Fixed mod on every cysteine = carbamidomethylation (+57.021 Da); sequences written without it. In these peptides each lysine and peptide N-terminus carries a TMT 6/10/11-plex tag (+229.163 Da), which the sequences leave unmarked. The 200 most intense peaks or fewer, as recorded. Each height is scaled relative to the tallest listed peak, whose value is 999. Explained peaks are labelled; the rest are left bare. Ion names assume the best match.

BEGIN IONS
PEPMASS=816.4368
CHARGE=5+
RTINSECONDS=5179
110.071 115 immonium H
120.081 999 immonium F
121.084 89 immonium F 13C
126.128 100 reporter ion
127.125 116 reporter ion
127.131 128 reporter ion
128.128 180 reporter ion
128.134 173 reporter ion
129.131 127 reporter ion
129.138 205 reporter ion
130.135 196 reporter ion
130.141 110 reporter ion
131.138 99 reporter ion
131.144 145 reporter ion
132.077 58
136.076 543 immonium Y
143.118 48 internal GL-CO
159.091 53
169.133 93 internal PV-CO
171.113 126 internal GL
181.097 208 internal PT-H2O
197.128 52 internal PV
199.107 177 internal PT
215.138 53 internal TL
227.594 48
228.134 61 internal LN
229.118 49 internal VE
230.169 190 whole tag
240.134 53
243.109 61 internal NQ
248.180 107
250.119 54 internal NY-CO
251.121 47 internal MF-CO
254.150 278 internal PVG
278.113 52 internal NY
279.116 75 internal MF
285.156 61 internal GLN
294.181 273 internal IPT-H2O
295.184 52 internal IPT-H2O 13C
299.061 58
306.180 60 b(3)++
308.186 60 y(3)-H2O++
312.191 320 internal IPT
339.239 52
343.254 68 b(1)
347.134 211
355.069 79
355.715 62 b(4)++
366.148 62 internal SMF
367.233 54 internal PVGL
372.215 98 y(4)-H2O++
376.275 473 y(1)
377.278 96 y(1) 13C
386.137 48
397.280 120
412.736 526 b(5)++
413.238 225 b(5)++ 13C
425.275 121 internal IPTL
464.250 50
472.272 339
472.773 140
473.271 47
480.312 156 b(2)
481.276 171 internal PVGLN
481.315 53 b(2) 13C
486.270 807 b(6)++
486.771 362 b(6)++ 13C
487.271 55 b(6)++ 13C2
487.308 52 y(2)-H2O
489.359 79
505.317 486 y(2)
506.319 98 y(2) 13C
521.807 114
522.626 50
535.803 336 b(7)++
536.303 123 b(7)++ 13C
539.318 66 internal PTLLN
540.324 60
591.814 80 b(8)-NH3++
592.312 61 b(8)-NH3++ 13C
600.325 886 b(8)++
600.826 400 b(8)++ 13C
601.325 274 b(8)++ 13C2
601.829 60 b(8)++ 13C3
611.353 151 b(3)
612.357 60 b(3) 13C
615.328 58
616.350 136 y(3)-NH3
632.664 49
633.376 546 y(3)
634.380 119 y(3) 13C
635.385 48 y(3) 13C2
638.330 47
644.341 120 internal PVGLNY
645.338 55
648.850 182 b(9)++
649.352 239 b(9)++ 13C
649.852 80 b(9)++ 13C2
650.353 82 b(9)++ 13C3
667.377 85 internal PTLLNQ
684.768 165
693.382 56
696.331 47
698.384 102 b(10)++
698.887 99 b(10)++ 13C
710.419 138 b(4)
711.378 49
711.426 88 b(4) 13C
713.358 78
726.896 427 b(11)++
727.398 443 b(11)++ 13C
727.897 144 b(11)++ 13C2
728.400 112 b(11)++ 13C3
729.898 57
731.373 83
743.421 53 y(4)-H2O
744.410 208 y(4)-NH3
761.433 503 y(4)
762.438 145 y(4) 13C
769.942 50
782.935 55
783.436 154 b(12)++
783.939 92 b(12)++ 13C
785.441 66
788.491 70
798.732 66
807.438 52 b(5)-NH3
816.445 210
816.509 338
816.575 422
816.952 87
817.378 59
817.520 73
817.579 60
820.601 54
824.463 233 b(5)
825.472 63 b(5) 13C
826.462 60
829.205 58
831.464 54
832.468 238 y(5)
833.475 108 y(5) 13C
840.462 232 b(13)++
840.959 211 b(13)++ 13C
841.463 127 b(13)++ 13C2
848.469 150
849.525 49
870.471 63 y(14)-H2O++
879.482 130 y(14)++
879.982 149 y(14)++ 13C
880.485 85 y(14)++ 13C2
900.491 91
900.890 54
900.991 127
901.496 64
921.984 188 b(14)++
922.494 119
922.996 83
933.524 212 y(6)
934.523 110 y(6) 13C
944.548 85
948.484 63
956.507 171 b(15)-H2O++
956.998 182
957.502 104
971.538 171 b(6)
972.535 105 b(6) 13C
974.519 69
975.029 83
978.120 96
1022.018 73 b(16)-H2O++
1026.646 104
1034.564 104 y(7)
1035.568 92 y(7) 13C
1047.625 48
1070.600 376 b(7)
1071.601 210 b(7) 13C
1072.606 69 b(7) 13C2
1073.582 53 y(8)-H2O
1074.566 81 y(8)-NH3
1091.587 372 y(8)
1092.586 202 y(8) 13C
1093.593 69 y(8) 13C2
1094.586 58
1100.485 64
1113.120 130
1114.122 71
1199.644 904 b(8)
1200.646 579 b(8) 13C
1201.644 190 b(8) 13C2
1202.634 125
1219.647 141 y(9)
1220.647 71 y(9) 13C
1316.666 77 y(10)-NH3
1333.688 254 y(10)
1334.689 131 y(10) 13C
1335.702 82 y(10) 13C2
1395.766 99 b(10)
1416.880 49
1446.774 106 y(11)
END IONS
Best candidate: LHMVNFVEPVGLNYSMFIPTLLNQGTTAQQEK (very strong)
PTMs: only the fixed ones
Chemical formula: C179[13C]8H295N43[15N]2O52S2
Calculated mass: 4077.1473 Da
Error: +0.1 ppm
Explained intensity: 79%
Protein match: Peroxisomal acyl-coenzyme A oxidase 1 (Acox1, Q9R0H0)
Residues whose order the peaks leave open: S15-I18, P19-L21

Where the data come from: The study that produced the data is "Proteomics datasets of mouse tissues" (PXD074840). Sample from Mus musculus. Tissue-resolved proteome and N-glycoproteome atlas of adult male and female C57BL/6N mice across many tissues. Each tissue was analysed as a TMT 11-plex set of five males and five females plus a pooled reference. Experimental condition: strain: C57BL/6N; sex: male and female mixed in TMT set. Digest: trypsin. The fragmentation method was HCD, and the measurements were made on Orbitrap Exploris 240.